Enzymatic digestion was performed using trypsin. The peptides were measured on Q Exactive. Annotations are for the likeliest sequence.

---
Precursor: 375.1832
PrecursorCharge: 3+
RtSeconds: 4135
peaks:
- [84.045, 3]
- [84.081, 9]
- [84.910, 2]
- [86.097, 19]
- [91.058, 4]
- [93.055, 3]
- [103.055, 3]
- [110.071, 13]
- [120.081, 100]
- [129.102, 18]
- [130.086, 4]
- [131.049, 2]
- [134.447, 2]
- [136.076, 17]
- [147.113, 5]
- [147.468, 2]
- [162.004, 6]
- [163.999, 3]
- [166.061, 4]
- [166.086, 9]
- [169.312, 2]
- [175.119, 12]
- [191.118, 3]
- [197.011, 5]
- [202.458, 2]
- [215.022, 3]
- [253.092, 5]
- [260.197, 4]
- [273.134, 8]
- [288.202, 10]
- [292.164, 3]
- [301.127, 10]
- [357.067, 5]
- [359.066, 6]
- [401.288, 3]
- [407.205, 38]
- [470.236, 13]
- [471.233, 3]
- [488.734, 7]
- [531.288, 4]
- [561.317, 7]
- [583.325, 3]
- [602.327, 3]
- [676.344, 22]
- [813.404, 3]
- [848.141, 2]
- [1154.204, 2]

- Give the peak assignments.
  y1 (175.119), y2 (288.202), y3 (401.288), y4 (561.317), y5 (676.344), y6 (813.404), y6 2+ (407.205), y7 2+ (488.734), int. HD (253.092), int. YH-CO (273.134), int. YH (301.127), Imm-L/I (86.097), Imm-H (110.071), Imm-F (120.081), Imm-Y (136.076)

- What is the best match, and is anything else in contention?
  FYHDC(cam)LIR [almost certain, 99%]

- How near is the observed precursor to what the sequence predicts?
  Theoretical m/z 375.1833; mass error -0.2 ppm.